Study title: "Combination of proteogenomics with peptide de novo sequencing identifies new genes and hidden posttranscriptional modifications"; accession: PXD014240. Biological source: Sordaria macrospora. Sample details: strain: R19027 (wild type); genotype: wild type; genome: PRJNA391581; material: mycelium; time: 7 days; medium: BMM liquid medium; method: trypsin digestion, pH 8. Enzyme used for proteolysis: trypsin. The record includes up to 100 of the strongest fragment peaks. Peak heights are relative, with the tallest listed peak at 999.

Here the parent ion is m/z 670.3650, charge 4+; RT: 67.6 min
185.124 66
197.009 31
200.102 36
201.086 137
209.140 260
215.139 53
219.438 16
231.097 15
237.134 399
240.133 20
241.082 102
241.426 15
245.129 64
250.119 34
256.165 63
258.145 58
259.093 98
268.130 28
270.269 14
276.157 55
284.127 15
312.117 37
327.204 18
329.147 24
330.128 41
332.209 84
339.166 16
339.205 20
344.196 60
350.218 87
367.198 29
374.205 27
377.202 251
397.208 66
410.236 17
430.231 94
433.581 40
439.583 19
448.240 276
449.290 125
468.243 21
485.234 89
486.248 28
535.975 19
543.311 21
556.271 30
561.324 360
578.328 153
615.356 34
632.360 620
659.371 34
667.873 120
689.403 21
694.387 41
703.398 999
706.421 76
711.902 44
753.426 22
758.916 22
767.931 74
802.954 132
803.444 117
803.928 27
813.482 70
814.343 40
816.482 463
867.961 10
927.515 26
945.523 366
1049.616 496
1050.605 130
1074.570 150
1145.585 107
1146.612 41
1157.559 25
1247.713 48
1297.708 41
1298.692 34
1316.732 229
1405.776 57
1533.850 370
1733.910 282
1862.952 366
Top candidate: HVLVEKPFVPTSAQAEELAALATEK
Est. probability: 0.99
Modified residues: none
Elemental formula: C121H196N30O38
Bonds covered: 19 of 24
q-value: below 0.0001
Source protein: Oxidoreductase (SMACR_07984, A0A8S8ZMN3)
Location: 95-119
Organism: Sordaria macrospora
Order taken from the database: H1-V2, P7-V9, P10-T11, E24-K25
Fragment annotation:
276.157,y2
377.202,y3
448.240,y4
561.324,y5
632.360,y6
703.398,y7
816.482,y8
945.523,y9
1074.570,y10
1145.585,y11
237.134,b2
350.218,b3
449.290,b4
578.328,b5
706.421,b6
1049.616,b9
1247.713,b11
667.873,b12^2
1405.776,b13
1533.850,b14
802.954,b15^2
1733.910,b16
1862.952,b17
258.145,y2-H2O
430.231,y4-H2O
543.311,y5-H2O
927.515,y9-H2O
332.209,b3-H2O
689.403,b6-NH3
615.356,b11-H2O^2
1316.732,b12-H2O
659.371,b12-NH3^2
694.387,b13-H2O^2
758.916,b14-NH3^2
209.140,a2
200.102,int(AQ)
201.086,int(AE)
231.097,int(TE)
241.082,int(EE-H2O)
245.129,int(PF)
256.165,int(LAA)
259.093,int(EE)
312.117,int(AEE-H2O)
327.204,int(AALA)
329.147,int(QAE)
330.128,int(AEE)
344.196,int(PFV)
485.234,int(PTSAQ)
556.271,int(PTSAQA)